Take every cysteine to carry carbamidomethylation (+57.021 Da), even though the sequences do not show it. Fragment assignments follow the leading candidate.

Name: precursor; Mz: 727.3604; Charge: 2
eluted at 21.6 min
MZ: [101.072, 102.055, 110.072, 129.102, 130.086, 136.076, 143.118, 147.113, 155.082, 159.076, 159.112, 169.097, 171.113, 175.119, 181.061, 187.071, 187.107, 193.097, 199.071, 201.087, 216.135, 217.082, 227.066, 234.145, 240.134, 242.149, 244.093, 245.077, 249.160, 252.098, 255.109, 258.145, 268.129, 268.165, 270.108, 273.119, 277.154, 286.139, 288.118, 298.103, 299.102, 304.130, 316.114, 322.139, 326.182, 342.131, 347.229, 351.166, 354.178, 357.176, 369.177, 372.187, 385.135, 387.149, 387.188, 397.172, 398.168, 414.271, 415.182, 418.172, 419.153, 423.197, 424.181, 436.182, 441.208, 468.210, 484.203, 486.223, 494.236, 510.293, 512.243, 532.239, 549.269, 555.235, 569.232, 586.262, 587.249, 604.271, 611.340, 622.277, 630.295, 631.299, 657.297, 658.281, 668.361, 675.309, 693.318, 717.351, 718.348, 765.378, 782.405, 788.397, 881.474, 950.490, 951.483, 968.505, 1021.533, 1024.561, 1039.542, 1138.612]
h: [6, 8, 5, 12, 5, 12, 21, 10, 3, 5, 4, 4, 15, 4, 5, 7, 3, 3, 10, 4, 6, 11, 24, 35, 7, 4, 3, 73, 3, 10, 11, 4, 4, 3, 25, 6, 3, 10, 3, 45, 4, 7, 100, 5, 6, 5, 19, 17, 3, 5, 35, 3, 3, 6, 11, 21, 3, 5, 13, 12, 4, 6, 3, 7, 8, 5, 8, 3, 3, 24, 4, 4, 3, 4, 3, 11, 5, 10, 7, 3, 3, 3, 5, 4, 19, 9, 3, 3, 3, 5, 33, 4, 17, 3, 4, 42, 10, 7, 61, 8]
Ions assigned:
147.113  y_1
234.145  y_2
347.229  y_3
510.293  y_4
611.340  y_5
668.361  y_6
782.405  y_7
881.474  y_8
968.505  y_9
1039.542  y_10
1138.612  y_11
245.077  b_2
316.114  b_3
415.182  b_4
486.223  b_5
129.102  y_1-H2O
130.086  y_1-NH3
216.135  y_2-H2O
765.378  y_7-NH3
950.490  y_9-H2O
951.483  y_9-NH3
1021.533  y_10-H2O
227.066  b_2-H2O
298.103  b_3-H2O
397.172  b_4-H2O
468.210  b_5-H2O
555.235  b_6-H2O
102.055  a_1
217.082  a_2
288.118  a_3
387.188  a_4
143.118  int(AV-CO)
159.076  int(AS)
159.112  int(SV-CO)
169.097  int(SV-H2O)
171.113  int(AV)
187.071  int(DA)
187.107  int(SV)
240.134  int(VAS-H2O)
242.149  int(AVA)
249.160  int(YI-CO)
255.109  int(NGT-H2O)
258.145  int(VAS)
273.119  int(NGT)
277.154  int(YI)
286.139  int(DAV)
304.130  int(GTY-H2O)
322.139  int(GTY)
357.176  int(DAVA)
372.187  int(ASVN)
436.182  int(NGTY)
136.076  imm. Y
Suggested sequence: EDAVASVNGTYISK
Estimated probability: 99%
Mods: none
Calculated monoisotopic mass: 1452.7096 Da
Bonds covered: 12 of 13
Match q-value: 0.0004
Precursor neutral mass: 1452.706 Da

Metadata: The sample under study is from Methylomonas sp. The study asks why a single-point mutation (L219M) in alanyl-tRNA synthetase raises lactate tolerance in the methanotroph Methylomonas sp. DH-1. Whole-cell proteomes of strains carrying wild-type AlaRS or AlaRS L219M were compared under normal growth and lactate stress. Cell lysate proteins (100 µg) in TEAB reduced with DTT, alkylated with IAA, trypsin-digested, desalted on Oasis HLB; nanoLC on PepMap C18 50 cm, 130 min gradient; Q Exactive Plus positive mode, data-dependent top 12. Conditions of this sample: strain: DH-1; material: cells; medium: nitrate mineral salts medium with 20% methane. Digestion enzyme: trypsin. Instrument used: Q Exactive Plus. Fragmentation used: HCD.